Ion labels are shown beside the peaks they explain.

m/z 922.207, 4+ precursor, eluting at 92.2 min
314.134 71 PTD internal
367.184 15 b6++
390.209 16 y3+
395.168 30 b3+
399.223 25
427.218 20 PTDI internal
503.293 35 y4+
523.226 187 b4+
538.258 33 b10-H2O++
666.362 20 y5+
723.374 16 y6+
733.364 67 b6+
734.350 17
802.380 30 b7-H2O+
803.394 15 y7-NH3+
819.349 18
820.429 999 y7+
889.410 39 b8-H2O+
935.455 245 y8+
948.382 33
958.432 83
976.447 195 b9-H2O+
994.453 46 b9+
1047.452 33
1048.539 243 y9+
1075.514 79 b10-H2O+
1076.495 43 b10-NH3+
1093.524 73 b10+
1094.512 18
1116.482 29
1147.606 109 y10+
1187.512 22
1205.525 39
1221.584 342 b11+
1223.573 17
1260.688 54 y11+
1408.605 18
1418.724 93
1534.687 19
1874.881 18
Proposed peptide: [+42.0106]-SHQQPLSSSVQPTDIYGGDEVSALVLDPGYINTR 90%
Elemental formula: C160H249N43O57 | Explained intensity: 86% | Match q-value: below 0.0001 | Organism: Sordaria macrospora | Neutral mass: 3684.799 Da

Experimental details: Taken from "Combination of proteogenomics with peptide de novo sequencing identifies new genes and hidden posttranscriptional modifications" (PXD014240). In terms of species, the sample is from Sordaria macrospora. Protease: trypsin.